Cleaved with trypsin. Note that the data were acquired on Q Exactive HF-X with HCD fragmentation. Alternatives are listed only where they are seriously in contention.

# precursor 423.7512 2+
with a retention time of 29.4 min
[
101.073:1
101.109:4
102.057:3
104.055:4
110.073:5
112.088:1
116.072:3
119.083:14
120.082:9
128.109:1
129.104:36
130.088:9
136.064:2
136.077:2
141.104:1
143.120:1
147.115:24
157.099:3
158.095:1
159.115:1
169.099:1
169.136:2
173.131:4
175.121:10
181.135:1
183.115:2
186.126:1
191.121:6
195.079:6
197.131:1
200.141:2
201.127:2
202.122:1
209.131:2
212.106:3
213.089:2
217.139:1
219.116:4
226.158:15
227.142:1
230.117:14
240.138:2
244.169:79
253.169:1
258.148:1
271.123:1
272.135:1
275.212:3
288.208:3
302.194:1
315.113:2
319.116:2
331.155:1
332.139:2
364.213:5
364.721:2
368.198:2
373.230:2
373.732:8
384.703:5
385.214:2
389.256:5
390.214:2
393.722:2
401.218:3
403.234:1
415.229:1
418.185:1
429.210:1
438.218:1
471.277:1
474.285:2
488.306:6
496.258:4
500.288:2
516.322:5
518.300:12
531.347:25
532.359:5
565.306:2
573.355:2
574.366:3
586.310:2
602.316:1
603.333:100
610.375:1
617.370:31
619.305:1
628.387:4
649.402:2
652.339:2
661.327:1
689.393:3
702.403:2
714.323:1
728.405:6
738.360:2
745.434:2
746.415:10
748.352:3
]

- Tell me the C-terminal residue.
  Lysine, written K.

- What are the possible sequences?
  AFLRDPK, 0.99

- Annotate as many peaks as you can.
  603.333: b_5, 244.169: y_2, 129.104: y_1-H2O, 147.115: y_1, 226.158: y_2-H2O, 120.082: immonium F, 130.088: y_1-NH3, 191.121: a_2, 488.306: b_4, 219.116: b_2, 628.387: y_5, 101.109: immonium K, 213.089: int DP, 586.310: b_5-NH3, 227.142: y_2-NH3, 471.277: b_4-NH3, 112.088: immonium R-NH3, 610.375: y_5-H2O
Another precursor seems to contribute: TQVETLR (2+), giving 175.121: y_1, 230.117: b_2, 288.208: y_2, 389.256: y_3, 518.300: y_4, 617.370: y_5, 745.434: y_6